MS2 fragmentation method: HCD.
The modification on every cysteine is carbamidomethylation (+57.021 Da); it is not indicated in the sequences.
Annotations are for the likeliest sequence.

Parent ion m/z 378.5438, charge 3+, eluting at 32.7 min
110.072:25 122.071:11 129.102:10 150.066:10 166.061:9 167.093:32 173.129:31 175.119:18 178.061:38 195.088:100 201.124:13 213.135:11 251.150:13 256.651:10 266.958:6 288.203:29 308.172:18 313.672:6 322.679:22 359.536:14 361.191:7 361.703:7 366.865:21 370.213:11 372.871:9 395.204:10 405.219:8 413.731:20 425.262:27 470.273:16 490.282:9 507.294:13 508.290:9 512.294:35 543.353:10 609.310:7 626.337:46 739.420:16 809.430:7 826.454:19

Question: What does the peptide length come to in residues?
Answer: The peptide has 10 residues.

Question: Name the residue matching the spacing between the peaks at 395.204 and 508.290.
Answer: The separation is 113.086, consistent with leucine or isoleucine (L/I) at residue mass 113.084.

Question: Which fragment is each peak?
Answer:
y(1) +R: 175.119
y(2) +I: 288.203
y(3) +H: 425.262
y(3)^2: 213.135
y(4) +S: 512.294
y(4)^2: 256.651
y(5) +N: 626.337
y(5)^2: 313.672
y(6) +L: 739.420
y(6)^2: 370.213
y(7) +S: 826.454
y(7)^2: 413.731
y(8)^2 +L: 470.273
y(9)^3 +H: 359.536
b(2) +GH: 195.088
b(3) +L: 308.172
b(4) +S: 395.204
b(5) +L: 508.290
y(5)-NH3: 609.310
y(6)-NH3^2: 361.703
y(7)-NH3: 809.430
y(7)-NH3^2: 405.219
b(5)-H2O: 490.282
a(2): 167.093
parent-NH3^3: 372.871
int(LS-CO): 173.129
int(LS): 201.124
int(HL): 251.150
Imm-H: 110.072

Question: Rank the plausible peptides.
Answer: GHLSLNSHIR (almost certain, 99%)